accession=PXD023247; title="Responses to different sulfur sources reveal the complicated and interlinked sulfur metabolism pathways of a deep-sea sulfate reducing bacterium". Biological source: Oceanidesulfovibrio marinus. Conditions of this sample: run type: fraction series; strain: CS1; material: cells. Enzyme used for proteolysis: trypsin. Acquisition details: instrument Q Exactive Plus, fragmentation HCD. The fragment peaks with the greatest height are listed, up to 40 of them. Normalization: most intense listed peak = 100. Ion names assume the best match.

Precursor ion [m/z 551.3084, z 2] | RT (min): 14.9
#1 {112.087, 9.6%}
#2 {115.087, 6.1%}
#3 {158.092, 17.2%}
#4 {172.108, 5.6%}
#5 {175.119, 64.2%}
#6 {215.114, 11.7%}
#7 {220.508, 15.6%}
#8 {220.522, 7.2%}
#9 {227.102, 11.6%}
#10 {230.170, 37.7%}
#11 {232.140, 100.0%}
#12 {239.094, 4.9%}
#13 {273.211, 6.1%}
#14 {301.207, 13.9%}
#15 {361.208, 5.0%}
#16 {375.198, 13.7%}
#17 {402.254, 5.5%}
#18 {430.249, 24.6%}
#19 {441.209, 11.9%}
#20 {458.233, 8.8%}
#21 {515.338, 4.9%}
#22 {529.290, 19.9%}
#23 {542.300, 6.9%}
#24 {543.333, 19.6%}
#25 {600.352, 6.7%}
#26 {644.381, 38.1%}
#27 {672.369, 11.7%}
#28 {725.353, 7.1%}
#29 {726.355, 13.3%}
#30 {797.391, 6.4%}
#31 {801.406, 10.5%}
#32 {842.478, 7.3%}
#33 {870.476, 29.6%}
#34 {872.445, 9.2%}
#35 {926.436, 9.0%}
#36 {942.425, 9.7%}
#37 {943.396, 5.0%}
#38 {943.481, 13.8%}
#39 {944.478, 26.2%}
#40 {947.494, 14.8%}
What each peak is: immonium R-17 = 112.09, y1-17 = 158.09, y1 = 175.12, y2-17 = 215.11, int PE = 227.10, cleaved tag = 230.17, y2 = 232.14, a1 = 273.21, b1 = 301.21, a2 = 402.25, b2 = 430.25, y4-17 = 441.21, y4 = 458.23, a3 = 515.34, precursor-18^2+ = 542.30, b3 = 543.33, b4 = 644.38, y6 = 672.37, y7 = 801.41, a6 = 842.48, b6 = 870.48
First choice: (tmt)-AEITPEGR (99%)
Chemical formula: C44[13C]4H81N12[15N]O16
Share of listed intensity explained: 69%
Cleavages seen: 6 of 7
Measured neutral mass: 1100.602 Da